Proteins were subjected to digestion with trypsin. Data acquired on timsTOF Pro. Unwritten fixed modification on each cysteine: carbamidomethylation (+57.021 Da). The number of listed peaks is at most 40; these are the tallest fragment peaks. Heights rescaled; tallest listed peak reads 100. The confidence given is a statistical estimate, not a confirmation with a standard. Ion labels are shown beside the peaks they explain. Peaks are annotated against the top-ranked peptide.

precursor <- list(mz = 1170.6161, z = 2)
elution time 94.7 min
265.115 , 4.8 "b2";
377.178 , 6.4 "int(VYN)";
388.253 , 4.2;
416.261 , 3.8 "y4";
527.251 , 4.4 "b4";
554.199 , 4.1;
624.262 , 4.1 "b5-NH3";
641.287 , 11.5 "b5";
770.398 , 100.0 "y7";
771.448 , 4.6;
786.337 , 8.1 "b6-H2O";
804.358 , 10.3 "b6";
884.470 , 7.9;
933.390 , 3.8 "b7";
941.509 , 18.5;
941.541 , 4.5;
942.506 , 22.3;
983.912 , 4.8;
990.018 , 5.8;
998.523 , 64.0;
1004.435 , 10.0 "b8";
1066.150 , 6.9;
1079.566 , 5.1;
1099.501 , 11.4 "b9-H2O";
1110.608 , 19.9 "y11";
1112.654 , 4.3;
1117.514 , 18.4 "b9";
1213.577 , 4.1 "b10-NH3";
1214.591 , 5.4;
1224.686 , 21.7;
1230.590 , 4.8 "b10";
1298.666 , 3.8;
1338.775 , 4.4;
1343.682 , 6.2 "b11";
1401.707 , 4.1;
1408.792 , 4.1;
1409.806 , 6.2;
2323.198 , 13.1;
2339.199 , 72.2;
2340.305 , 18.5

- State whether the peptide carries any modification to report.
  No reportable modification.

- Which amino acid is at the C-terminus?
  Arginine (R).

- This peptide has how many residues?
  21 residues long.

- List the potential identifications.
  {"TYVYNYEALLLGGLPQEGLAR": "99%"}

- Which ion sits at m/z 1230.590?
  What appears at m/z 1230.590 is b10, namely the first 10 residues (TYVYNYEALL), charge 1+.

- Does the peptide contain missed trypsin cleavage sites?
  Zero missed sites.